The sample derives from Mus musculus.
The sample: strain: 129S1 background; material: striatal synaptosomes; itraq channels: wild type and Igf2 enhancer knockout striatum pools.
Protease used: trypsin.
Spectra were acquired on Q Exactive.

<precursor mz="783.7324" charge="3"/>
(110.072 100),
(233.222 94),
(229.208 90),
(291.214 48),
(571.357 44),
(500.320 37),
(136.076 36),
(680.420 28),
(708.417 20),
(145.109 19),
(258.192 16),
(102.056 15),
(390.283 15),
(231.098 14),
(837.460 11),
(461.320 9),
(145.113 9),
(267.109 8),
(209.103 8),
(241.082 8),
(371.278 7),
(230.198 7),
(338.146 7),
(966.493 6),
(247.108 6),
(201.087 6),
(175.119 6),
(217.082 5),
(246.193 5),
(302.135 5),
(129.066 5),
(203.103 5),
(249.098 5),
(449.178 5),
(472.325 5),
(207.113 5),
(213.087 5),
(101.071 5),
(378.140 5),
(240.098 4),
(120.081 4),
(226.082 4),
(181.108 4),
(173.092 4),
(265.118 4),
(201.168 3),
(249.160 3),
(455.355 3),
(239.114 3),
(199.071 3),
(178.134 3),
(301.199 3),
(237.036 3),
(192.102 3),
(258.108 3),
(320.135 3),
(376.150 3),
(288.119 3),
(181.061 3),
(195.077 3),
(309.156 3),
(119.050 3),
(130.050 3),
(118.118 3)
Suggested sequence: [iTRAQ4plex]-LLEAHEEQNSEAYTEAVK[iTRAQ4plex] (99%)
PTMs: an iTRAQ 4-plex tag on the N-terminus and an iTRAQ 4-plex tag on K18; Molecular formula: C96[13C]6H161N25[15N]2O36; Theoretical neutral mass: 2348.1740 Da; Precursor error: +0.6 ppm; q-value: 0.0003; Protein: Beta-soluble NSF attachment protein (Napb, P28663); Taxon: Mus musculus; Measured neutral mass: 2348.175 Da
Assignments: 101.071: immonium Q; 102.056: immonium E; 110.072: immonium H; 136.076: immonium Y; 145.109: cleaved tag; 173.092: internal EA-28; 181.108: internal AH-28; 199.071: internal SE-18; 201.087: internal EA; 203.103: internal TE-28; 209.103: internal AH; 213.087: internal TE-18; 217.082: internal SE; 230.198: a1; 231.098: internal TE; 239.114: internal HE-28; 240.098: internal EQ-18; 247.108: internal YT-18; 249.098: internal HE-18; 258.108: internal EQ; 258.192: b1; 265.118: internal YT; 267.109: internal HE; 288.119: internal SEA; 291.214: y1; 302.135: internal TEA; 320.135: internal EAH-18; 338.146: internal EAH; 371.278: b2; 390.283: y2; 461.320: y3; 472.325: a3; 500.320: b3; 571.357: b4; 680.420: a5; 708.417: b5; 837.460: b6; 966.493: b7